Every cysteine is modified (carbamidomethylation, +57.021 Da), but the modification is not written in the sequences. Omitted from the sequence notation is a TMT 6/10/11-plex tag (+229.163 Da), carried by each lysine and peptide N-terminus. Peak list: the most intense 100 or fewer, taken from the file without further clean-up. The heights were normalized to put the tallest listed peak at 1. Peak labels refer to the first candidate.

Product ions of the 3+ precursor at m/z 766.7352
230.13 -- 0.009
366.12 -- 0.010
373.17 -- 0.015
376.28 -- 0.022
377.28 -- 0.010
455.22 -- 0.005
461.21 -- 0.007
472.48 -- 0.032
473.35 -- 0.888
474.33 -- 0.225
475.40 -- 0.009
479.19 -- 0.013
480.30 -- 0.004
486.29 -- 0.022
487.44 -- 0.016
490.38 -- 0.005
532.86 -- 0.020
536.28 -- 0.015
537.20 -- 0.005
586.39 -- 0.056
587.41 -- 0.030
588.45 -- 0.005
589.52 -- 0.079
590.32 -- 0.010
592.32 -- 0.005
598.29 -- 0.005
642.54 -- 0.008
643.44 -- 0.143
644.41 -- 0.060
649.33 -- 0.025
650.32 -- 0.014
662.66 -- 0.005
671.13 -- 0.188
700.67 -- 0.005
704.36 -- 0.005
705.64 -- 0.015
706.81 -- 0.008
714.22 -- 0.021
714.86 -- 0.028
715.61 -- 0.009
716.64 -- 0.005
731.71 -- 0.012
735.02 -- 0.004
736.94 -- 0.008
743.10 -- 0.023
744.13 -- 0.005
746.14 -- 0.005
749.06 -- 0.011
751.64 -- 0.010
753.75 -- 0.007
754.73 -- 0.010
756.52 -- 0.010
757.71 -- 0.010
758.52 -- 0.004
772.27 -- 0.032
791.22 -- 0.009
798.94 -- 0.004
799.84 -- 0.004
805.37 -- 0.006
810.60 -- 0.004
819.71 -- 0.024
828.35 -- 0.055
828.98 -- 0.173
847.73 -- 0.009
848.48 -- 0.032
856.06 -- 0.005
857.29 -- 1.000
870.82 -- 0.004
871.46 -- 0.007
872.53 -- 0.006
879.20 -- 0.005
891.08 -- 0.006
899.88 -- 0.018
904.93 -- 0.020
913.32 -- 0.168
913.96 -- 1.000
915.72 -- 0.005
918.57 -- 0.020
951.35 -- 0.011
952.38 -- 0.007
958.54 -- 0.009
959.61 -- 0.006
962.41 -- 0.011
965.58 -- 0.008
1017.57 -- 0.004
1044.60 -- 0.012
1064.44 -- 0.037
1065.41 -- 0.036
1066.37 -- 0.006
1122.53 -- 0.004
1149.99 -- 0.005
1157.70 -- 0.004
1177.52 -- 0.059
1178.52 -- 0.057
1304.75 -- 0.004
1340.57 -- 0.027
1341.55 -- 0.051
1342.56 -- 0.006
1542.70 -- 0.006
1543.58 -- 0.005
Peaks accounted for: 376.28 is y1 +K | 473.35 is y2 +P | 586.39 is y3 +L | 643.44 is y4 +G | 1064.44 is b7 | 532.86 is b7²⁺ | 1177.52 is b8 +L | 589.52 is b8²⁺ | 1340.57 is b9 +Y | 671.13 is b9²⁺ | 714.22 is b10²⁺ +S | 828.35 is b12²⁺ +DL | 857.29 is b13²⁺ +G | 913.32 is b14²⁺ +L | 474.33 is y2 M+1 | 644.41 is y4 M+1
Top candidate: ACENSCILYSDLGLPK [confident]
Modifications: only the fixed ones
Theoretical neutral mass: 2297.1801 Da
Precursor error: +1.6 ppm
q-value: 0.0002
Protein: Protein BTG3 (BTG3, Q14201)
Location: 75-90
Measured neutral mass: 2297.184 Da

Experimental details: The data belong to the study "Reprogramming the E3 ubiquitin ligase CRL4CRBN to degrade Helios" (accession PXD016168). The biological material was derived from Homo sapiens. The sample: run type: fraction series; strain: Jurkat; material: cells; health: T-cell acute lymphoblastic leukemia cell line; time: 4 hours; tmt channels: vehicle (DMSO) x3, ALV1 1 µM, ALV2 1 µM; fraction: 1. Peptides were produced with trypsin as the protease. The mass spectrometer used was Orbitrap Fusion Lumos, with CID as the fragmentation method. Low-resolution MS/MS; allow 0.5 m/z on fragment masses.